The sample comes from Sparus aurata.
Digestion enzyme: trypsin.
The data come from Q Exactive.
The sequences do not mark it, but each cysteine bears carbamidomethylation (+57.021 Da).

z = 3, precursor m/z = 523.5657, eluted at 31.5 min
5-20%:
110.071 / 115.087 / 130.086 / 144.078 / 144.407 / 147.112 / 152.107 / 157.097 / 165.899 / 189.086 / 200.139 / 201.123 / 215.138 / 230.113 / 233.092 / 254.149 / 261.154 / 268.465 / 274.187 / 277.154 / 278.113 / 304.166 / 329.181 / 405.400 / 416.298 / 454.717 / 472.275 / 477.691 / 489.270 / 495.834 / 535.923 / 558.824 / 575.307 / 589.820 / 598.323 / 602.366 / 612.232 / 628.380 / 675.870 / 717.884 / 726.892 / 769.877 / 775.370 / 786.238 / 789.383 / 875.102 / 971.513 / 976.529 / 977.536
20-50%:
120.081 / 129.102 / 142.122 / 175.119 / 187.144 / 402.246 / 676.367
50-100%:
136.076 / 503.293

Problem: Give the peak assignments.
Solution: 175.12 y1, 274.19 y2, 402.25 y3, 503.29 y4, 602.37 y5, 278.11 b2, 329.18 internal-VTQ, 136.08 immonium Y

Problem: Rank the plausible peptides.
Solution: YNSEDEDNVTQVR
P(correct): 99%
Alternatives: none found

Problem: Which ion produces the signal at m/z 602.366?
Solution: The ion y5 gives the peak at m/z 602.366; it corresponds to the last 5 residues (VTQVR), charge 1+.